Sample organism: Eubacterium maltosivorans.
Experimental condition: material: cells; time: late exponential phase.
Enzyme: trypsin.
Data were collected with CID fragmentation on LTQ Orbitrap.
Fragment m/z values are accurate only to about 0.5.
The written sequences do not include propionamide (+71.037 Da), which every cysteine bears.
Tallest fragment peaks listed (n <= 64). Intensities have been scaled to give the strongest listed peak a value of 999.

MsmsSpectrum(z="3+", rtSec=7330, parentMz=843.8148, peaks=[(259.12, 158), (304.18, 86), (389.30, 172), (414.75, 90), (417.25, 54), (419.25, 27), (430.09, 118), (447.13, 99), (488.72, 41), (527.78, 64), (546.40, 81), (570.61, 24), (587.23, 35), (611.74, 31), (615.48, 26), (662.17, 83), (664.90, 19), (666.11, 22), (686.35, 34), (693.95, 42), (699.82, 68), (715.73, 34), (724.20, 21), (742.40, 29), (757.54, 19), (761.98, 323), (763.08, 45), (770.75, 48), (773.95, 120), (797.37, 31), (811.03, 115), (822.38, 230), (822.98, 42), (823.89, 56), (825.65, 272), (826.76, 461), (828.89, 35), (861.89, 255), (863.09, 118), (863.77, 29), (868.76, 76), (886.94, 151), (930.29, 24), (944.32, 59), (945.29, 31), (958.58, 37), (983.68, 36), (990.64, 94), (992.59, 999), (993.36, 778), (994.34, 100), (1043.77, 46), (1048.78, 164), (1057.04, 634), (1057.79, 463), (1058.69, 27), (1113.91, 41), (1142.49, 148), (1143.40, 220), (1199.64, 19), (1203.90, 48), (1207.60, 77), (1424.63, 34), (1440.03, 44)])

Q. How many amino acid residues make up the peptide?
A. It has 23 residues.

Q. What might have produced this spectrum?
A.
* VFGIEPNEPVVHEVVVALLANKR: 99%

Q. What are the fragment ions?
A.
822.38 → y15++
886.94 → y16++ +E
944.32 → y17++ +N
992.59 → y18++ +P
662.17 → y18+++
1142.49 → y21++ +GIE
761.98 → y21+++
811.03 → y22+++ +F
304.18 → b3+ +VFG
546.40 → b5+ +IE
757.54 → b7+ +PN
389.30 → a4+
773.95 → b14++ or y14++
1057.04 → b20++ or y19++

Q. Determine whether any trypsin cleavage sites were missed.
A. 1 skipped, after K22.

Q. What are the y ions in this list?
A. y15, y16, y17, y18, y21 and y22.

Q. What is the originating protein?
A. Large ribosomal subunit protein uL4 (rplD, A0A4P9C855), residues 23 to 45.

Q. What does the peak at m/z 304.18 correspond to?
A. m/z: 304.18 | Ion: b3+ | Description: the first 3 residues (VFG), charge 1+